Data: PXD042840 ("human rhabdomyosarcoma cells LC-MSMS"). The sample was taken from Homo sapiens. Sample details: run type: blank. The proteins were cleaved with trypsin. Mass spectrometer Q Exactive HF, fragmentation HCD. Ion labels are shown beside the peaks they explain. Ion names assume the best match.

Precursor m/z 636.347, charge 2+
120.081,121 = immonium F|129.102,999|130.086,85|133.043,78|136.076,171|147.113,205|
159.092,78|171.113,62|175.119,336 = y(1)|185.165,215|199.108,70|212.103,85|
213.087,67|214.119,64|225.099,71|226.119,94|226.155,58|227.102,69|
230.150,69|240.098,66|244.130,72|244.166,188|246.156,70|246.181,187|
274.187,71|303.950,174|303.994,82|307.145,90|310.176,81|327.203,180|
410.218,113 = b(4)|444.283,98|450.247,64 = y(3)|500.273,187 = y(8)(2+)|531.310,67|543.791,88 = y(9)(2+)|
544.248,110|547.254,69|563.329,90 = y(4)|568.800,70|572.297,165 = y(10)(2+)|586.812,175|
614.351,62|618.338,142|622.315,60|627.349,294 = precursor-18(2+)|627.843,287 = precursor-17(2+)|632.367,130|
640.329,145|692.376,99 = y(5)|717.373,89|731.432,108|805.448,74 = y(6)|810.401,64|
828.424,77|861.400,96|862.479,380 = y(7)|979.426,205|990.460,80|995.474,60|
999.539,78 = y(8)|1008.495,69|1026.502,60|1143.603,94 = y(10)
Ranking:
1. KGSHGLEIFQR: 0.99
PTMs: none
Calculated monoisotopic mass: 1270.6782 Da
Cleavages seen: 9 of 10
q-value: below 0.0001
Residues the ladder does not order: F9-Q10